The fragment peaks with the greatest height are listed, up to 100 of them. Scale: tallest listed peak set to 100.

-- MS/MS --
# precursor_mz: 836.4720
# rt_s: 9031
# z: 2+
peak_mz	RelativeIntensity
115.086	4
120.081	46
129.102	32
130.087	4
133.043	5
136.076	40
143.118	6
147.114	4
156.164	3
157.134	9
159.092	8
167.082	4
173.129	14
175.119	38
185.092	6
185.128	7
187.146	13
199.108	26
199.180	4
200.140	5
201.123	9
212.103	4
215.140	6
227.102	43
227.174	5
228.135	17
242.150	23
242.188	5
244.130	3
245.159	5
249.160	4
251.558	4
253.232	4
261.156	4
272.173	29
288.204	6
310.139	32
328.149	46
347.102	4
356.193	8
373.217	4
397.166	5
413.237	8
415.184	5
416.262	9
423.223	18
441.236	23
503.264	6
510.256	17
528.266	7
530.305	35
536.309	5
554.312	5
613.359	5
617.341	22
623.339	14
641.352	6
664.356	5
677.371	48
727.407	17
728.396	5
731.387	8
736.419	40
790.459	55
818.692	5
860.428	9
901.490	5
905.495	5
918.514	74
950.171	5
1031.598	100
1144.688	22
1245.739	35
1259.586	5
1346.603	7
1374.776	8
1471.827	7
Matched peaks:
175.119 y1 +R
288.204 y2 +L
416.262 y3 +Q
530.305 y4 +N
677.371 y5 +F
790.459 y6 +L
918.514 y7 +Q
1031.598 y8 +L
1144.688 y9 +I
1245.739 y10 +T
1374.776 y11 +E
1471.827 y12 +P
736.419 y12^2+
201.123 b2 +LS
528.266 b5 +PET
641.352 b6 +I
901.490 y7-NH3
727.407 y12-H2O^2+
510.256 b5-H2O
623.339 b6-H2O
173.129 a2
613.359 a6
167.082 int SP-H2O
185.092 int SP
187.146 int TI-CO
199.108 int PE-CO
199.180 int IL-CO
215.140 int TI
227.102 int PE
227.174 int IL
242.150 int LQ
310.139 int PET-H2O
328.149 int PET
356.193 int NQL
415.184 int SPET
441.236 int PETI
503.264 int QLFN
120.081 immonium F
Proposed peptide: LSPETILQLFNQLR (0.99)
Modified residues: none
Molecular formula: C76H126N20O22
Precursor error: -3.7 ppm
Intensity explained: 72%
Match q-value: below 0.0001
Source protein: Prefoldin subunit 2 (NEMVEDRAFT_v1g148111, A7T6Q6)
Protein positions: 16-29
Order taken from the database: L1-S2

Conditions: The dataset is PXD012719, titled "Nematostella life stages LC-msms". Sample source (organism): Nematostella vectensis. Enzyme used for proteolysis: trypsin. Fragmentation by HCD; spectra measured on Q Exactive.